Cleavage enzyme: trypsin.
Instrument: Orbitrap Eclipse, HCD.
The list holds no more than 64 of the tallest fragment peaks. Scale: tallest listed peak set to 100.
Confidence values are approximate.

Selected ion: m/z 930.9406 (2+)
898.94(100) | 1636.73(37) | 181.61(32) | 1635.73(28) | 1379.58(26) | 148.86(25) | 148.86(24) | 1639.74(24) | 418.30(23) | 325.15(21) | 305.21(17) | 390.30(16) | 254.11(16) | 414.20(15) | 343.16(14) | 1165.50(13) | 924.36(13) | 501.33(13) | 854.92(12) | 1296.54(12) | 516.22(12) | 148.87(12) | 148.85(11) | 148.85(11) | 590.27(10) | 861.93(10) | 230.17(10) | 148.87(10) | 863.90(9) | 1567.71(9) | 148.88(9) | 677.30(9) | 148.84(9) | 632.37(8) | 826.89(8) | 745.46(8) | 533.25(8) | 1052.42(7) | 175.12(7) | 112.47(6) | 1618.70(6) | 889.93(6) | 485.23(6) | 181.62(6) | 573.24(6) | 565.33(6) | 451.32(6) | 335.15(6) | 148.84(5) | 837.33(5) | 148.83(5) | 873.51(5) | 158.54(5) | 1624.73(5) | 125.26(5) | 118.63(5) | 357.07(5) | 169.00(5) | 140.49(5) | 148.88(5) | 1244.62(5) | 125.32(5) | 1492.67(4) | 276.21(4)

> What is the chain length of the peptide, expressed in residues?
Residue count: 13.

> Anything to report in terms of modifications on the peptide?
Yes. What should be reported: a TMTpro tag on the N-terminus, oxidation on M2, carbamidomethylation on C7 and carbamidomethylation on C12.

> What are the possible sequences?
- [+304.2071]-LM[+15.9949]MLQSC[+57.0215]SGPTC[+57.0215]R [0.98]

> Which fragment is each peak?
175.12: y(1), 305.21: intact tag, 335.15: y(2), 390.30: a(1), 418.30: b(1), 501.33: b(2)-CH4SO, 516.22: y(4)-NH3, 533.25: y(4), 565.33: b(2), 573.24: y(5)-NH3, 590.27: y(5), 632.37: b(3)-CH4SO, 677.30: y(6), 745.46: b(4)-CH4SO, 837.33: y(7), 873.51: b(5)-CH4SO, 898.94: parent-CH4SO^2, 924.36: y(8), 1052.42: y(9), 1165.50: y(10), 1296.54: y(11), 1379.58: y(12)-CH4SO

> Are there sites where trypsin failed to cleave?
Zero.

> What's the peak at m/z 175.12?
That's y(1) at m/z 175.12, in other words the last residue (R), charge 1+.

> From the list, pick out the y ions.
y1, y2, y4, y5, y6, y7, y8, y9, y10 and y11.